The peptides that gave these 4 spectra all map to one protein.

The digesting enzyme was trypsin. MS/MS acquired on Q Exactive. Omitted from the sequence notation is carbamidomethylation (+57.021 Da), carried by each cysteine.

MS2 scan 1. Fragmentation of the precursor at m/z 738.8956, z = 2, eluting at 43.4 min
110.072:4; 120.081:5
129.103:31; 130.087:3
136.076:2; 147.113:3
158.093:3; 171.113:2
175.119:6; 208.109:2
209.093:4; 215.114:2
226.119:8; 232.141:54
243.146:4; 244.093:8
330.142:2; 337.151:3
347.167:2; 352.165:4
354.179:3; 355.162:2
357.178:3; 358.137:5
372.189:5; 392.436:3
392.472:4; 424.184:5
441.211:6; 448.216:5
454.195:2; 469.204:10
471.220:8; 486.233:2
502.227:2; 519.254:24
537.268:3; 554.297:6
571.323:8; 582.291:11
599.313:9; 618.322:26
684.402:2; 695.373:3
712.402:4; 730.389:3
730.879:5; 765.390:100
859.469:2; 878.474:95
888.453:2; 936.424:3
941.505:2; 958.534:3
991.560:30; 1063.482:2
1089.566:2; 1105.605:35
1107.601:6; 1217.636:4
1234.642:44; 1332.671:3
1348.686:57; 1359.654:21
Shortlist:
* KNENLIFVATDGR: 99%
Fragment annotation:
110.072:4 ?; 120.081:5 F immonium
129.103:31 ?; 130.087:3 ?
136.076:2 ?; 147.113:3 ?
158.093:3 y1-NH3; 171.113:2 internal VA
175.119:6 y1; 208.109:2 ?
209.093:4 ?; 215.114:2 y2-NH3
226.119:8 b2-NH3; 232.141:54 y2
243.146:4 b2; 244.093:8 internal NE
330.142:2 y3-NH3; 337.151:3 ?
347.167:2 y3; 352.165:4 ?
354.179:3 b3-H2O; 355.162:2 b3-NH3
357.178:3 internal ENL; 358.137:5 internal NEN
372.189:5 b3; 392.436:3 ?
392.472:4 ?; 424.184:5 ?
441.211:6 ?; 448.216:5 y4
454.195:2 ?; 469.204:10 b4-NH3
471.220:8 internal NENL; 486.233:2 b4
502.227:2 y5-NH3; 519.254:24 y5
537.268:3 ?; 554.297:6 ?
571.323:8 a5; 582.291:11 b5-NH3
599.313:9 b5; 618.322:26 y6
684.402:2 a6; 695.373:3 b6-NH3
712.402:4 b6; 730.389:3 p-NH3(2+)
730.879:5 ?; 765.390:100 y7
859.469:2 b7; 878.474:95 y8
888.453:2 ?; 936.424:3 ?
941.505:2 b8-NH3; 958.534:3 b8
991.560:30 y9; 1063.482:2 ?
1089.566:2 ?; 1105.605:35 y10
1107.601:6 ?; 1217.636:4 ?
1234.642:44 y11; 1332.671:3 ?
1348.686:57 y12; 1359.654:21 ?

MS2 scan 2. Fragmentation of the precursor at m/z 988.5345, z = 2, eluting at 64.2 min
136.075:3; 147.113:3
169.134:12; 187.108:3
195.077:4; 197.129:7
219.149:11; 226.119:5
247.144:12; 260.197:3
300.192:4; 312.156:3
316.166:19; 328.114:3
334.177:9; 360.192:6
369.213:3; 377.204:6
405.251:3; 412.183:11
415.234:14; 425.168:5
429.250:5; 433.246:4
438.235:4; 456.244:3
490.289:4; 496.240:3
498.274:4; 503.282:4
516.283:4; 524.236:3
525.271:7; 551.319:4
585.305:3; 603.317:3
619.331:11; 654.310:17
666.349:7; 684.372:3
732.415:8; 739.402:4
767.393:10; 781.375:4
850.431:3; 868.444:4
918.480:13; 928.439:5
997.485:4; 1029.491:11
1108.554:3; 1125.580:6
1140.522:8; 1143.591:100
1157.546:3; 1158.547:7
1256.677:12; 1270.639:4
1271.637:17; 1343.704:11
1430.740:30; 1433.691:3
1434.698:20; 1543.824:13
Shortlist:
* FVSVISSLPQGEIEITEK: 99%
Fragment annotation:
136.075:3 ?; 147.113:3 y1
169.134:12 ?; 187.108:3 internal VS
195.077:4 ?; 197.129:7 ?
219.149:11 a2; 226.119:5 internal PQ
247.144:12 b2; 260.197:3 ?
300.192:4 internal SVI; 312.156:3 ?
316.166:19 b3-H2O; 328.114:3 ?
334.177:9 b3; 360.192:6 ?
369.213:3 ?; 377.204:6 y3
405.251:3 a4; 412.183:11 internal PQGE
415.234:14 b4-H2O; 425.168:5 ?
429.250:5 ?; 433.246:4 b4
438.235:4 ?; 456.244:3 ?
490.289:4 y4; 496.240:3 ?
498.274:4 ?; 503.282:4 ?
516.283:4 ?; 524.236:3 ?
525.271:7 internal PQGEI; 551.319:4 ?
585.305:3 ?; 603.317:3 ?
619.331:11 y5; 654.310:17 internal PQGEIE
666.349:7 ?; 684.372:3 ?
732.415:8 y6; 739.402:4 ?
767.393:10 ?; 781.375:4 ?
850.431:3 ?; 868.444:4 ?
918.480:13 y8; 928.439:5 ?
997.485:4 ?; 1029.491:11 ?
1108.554:3 ?; 1125.580:6 y10-H2O
1140.522:8 ?; 1143.591:100 y10
1157.546:3 ?; 1158.547:7 ?
1256.677:12 y11; 1270.639:4 ?
1271.637:17 ?; 1343.704:11 y12
1430.740:30 y13; 1433.691:3 ?
1434.698:20 ?; 1543.824:13 y14
Likely also present: ETDPVYLQTFDYNELK, charge 2, m/z 987.97; its peaks: y2 260.197, y4 503.282, y5 666.349, y6 781.375, y7 928.439, y8 1029.491, y9 1157.546, y10 1270.639, y11 1433.691

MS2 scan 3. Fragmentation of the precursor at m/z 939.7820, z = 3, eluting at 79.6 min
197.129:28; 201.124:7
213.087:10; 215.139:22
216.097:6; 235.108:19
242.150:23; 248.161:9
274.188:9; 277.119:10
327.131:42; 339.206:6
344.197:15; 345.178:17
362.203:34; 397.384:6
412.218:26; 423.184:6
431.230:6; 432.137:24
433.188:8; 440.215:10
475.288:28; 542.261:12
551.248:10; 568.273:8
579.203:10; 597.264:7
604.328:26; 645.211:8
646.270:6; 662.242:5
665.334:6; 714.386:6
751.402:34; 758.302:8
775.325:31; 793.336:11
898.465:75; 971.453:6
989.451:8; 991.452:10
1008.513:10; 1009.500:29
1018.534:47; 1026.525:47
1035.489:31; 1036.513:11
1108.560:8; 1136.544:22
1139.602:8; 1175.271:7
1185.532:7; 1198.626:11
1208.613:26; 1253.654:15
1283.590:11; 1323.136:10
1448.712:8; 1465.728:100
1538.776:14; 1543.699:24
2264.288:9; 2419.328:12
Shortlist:
* TISDNDFPVFSEPDNIQFFEINTK: 99%
Fragment annotation:
197.129:28 b2-H2O; 201.124:7 internal IS
213.087:10 internal PD; 215.139:22 b2
216.097:6 internal NT; 235.108:19 internal FS
242.150:23 internal IQ; 248.161:9 y2
274.188:9 ?; 277.119:10 internal FE
327.131:42 internal PDN; 339.206:6 ?
344.197:15 y3-H2O; 345.178:17 y3-NH3
362.203:34 y3; 397.384:6 ?
412.218:26 ?; 423.184:6 ?
431.230:6 internal PVFS; 432.137:24 internal SDND
433.188:8 ?; 440.215:10 internal PDNI
475.288:28 y4; 542.261:12 ?
551.248:10 ?; 568.273:8 internal PDNIQ
579.203:10 ?; 597.264:7 ?
604.328:26 y5; 645.211:8 ?
646.270:6 b6; 662.242:5 ?
665.334:6 ?; 714.386:6 ?
751.402:34 y6; 758.302:8 ?
775.325:31 b7-H2O; 793.336:11 b7
898.465:75 y7; 971.453:6 b9-H2O
989.451:8 b9; 991.452:10 ?
1008.513:10 y8-H2O; 1009.500:29 y8-NH3
1018.534:47 ?; 1026.525:47 y8
1035.489:31 ?; 1036.513:11 ?
1108.560:8 ?; 1136.544:22 ?
1139.602:8 y9; 1175.271:7 ?
1185.532:7 ?; 1198.626:11 ?
1208.613:26 ?; 1253.654:15 y10
1283.590:11 ?; 1323.136:10 ?
1448.712:8 y12-NH3; 1465.728:100 y12
1538.776:14 ?; 1543.699:24 ?
2264.288:9 ?; 2419.328:12 ?

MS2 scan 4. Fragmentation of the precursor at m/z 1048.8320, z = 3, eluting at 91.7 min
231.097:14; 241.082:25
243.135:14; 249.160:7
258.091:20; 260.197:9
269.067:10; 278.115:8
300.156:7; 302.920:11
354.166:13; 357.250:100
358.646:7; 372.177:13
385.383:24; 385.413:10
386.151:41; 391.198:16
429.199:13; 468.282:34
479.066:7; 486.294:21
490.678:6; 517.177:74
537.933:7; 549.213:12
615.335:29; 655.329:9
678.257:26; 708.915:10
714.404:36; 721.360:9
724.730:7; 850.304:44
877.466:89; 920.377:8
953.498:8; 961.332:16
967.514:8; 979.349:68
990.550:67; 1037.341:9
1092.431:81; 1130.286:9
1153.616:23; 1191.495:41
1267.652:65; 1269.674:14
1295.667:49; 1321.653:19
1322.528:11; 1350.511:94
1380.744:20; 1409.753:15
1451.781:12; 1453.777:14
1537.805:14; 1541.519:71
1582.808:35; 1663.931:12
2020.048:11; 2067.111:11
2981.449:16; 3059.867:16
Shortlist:
* EEIPCQYEGDEIVMALNYLYVEEPLK: 99%
Fragment annotation:
231.097:14 a2; 241.082:25 b2-H2O
243.135:14 internal EI; 249.160:7 ?
258.091:20 internal PC; 260.197:9 y2
269.067:10 ?; 278.115:8 internal NY
300.156:7 ?; 302.920:11 ?
354.166:13 b3-H2O; 357.250:100 y3
358.646:7 ?; 372.177:13 b3
385.383:24 ?; 385.413:10 ?
386.151:41 internal PCQ; 391.198:16 internal LNY
429.199:13 ?; 468.282:34 y4-H2O
479.066:7 ?; 486.294:21 y4
490.678:6 ?; 517.177:74 ?
537.933:7 ?; 549.213:12 internal PCQY
615.335:29 y5; 655.329:9 ?
678.257:26 internal PCQYE; 708.915:10 ?
714.404:36 y6; 721.360:9 ?
724.730:7 ?; 850.304:44 ?
877.466:89 y7; 920.377:8 b7
953.498:8 y16-H2O(2+); 961.332:16 ?
967.514:8 ?; 979.349:68 ?
990.550:67 y8; 1037.341:9 ?
1092.431:81 ?; 1130.286:9 ?
1153.616:23 y9; 1191.495:41 ?
1267.652:65 y10; 1269.674:14 ?
1295.667:49 ?; 1321.653:19 ?
1322.528:11 a11; 1350.511:94 b11
1380.744:20 y11; 1409.753:15 ?
1451.781:12 y12; 1453.777:14 ?
1537.805:14 ?; 1541.519:71 ?
1582.808:35 y13; 1663.931:12 ?
2020.048:11 ?; 2067.111:11 ?
2981.449:16 ?; 3059.867:16 ?

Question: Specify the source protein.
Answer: Beta sliding clamp (dnaN, A0A0B7GV75, Treponema phagedenis).

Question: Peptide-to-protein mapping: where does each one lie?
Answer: FVSVISSLPQGEIEITEK (74-91), TISDNDFPVFSEPDNIQFFEINTK (110-133), KNENLIFVATDGR (163-175), EEIPCQYEGDEIVMALNYLYVEEPLK (304-329).

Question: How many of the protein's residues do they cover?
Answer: A total of 81 of 367 residues (22%).